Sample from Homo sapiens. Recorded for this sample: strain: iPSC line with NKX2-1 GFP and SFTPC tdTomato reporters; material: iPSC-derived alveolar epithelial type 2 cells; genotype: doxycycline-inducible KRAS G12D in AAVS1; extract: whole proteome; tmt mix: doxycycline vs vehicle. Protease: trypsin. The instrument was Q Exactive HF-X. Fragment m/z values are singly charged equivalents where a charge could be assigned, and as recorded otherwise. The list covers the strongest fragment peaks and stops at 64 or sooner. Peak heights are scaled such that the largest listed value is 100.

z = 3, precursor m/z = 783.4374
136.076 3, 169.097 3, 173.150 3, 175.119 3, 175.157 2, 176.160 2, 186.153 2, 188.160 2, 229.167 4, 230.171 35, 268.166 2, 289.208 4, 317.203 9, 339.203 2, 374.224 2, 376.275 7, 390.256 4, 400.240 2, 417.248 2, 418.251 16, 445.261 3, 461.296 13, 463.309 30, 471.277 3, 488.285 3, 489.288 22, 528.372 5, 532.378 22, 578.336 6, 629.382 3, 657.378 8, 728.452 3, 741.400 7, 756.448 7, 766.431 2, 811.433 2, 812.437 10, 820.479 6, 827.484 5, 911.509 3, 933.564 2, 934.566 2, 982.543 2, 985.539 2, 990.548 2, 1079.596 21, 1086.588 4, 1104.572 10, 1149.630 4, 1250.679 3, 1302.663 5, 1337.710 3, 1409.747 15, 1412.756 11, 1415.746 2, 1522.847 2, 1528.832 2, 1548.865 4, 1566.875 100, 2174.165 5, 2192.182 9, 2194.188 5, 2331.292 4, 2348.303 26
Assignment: GLK(+229.16)YELISETGGSHDK(+229.16)R
Probability correct: 90%
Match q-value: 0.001
Order taken from the database: G1-K3, Y4-E5, S8-E9, G11-D15
Marked peaks:
m/z 175.12: y1 +R
m/z 532.38: y2 +K(+229.16)
m/z 985.54: y7
m/z 1086.59: y8 +T
m/z 1302.66: y10 +SE
m/z 1415.75: y11 +I
m/z 1528.83: y12 +L
m/z 528.37: b3 +GLK(+229.16)
m/z 820.48: b5 +YE
m/z 933.56: b6 +L
m/z 2348.30: precursor
m/z 136.08: immonium Y
m/z 230.17: tag ion